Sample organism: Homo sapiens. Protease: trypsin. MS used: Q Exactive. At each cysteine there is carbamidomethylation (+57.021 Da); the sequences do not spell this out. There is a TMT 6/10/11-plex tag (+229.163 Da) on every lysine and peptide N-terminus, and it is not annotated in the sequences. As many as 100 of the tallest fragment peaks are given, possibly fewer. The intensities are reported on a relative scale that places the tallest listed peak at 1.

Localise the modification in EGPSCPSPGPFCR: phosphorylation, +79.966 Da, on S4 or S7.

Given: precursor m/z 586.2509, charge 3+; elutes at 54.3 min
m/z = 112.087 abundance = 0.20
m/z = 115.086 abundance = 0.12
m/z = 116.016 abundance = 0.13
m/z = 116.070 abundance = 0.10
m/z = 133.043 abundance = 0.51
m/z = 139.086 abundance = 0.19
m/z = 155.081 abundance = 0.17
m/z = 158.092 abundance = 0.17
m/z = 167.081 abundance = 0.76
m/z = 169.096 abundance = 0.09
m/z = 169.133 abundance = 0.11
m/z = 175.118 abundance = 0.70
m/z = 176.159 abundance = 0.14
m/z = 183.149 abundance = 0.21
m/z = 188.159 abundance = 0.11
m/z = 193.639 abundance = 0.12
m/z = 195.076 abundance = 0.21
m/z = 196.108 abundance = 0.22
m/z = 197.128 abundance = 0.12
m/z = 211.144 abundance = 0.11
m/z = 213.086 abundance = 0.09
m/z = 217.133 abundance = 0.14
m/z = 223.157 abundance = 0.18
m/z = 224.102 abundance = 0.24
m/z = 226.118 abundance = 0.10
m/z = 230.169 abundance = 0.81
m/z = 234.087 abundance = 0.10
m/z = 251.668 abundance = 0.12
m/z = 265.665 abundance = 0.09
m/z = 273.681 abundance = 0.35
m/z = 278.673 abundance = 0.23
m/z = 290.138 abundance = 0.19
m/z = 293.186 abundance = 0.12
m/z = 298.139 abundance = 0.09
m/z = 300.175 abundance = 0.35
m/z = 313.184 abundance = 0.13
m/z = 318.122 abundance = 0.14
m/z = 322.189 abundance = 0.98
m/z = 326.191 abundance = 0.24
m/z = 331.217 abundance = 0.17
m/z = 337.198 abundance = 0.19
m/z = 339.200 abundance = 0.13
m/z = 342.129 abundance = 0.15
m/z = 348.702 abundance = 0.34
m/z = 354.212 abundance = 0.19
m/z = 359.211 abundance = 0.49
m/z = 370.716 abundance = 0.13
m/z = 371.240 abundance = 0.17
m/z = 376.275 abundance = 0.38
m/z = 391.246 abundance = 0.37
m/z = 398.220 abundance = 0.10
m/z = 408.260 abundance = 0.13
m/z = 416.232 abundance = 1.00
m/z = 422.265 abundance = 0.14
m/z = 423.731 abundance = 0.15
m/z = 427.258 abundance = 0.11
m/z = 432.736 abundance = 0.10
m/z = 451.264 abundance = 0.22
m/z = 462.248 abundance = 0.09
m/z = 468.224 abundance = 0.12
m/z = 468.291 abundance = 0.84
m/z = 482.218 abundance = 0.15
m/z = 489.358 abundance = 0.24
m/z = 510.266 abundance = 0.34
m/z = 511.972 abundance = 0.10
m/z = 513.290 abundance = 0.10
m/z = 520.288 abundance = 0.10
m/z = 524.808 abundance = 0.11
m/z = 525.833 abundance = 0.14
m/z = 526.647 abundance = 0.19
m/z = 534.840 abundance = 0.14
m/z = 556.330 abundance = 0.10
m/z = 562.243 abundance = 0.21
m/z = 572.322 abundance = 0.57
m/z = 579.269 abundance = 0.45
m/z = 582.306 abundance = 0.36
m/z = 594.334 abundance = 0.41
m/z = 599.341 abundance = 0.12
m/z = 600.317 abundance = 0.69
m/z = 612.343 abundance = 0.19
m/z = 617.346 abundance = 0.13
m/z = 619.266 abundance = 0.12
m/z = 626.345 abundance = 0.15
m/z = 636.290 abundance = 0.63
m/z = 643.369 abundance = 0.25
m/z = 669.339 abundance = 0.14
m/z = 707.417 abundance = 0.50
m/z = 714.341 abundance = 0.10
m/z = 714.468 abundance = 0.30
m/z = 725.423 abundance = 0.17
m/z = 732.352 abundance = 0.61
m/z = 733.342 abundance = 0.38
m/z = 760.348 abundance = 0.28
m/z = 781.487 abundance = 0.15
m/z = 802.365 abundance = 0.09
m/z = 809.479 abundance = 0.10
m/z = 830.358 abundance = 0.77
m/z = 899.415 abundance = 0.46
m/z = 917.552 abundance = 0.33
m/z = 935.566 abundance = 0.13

S7 fits b4 at 600.317 and b5 at 760.348; the alternative, S4, fails to. site: S7 | peptide: EGPSCPS[Phospho]PGPFCR.

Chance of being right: 0.99
Peak annotations: 175.118 is y1 +R; 482.218 is y3 +FC; 579.269 is y4 +P; 290.138 is y4(2+); 636.290 is y5 +G; 733.342 is y6 +P; 359.211 is b1 +E; 416.232 is b2 +G; 513.290 is b3 +P; 600.317 is b4 +S; 760.348 is b5 +C; 158.092 is y1-NH3; 318.122 is y2-NH3; 562.243 is y4-NH3; 619.266 is y5-NH3; 802.365 is y7-H3PO4; 899.415 is y8-H3PO4; 398.220 is b2-H2O; 582.306 is b4-H2O; 331.217 is a1; 572.322 is a4; 732.352 is a5; 112.087 is imm R-NH3; 133.043 is imm C(cam); 230.169 is tag ion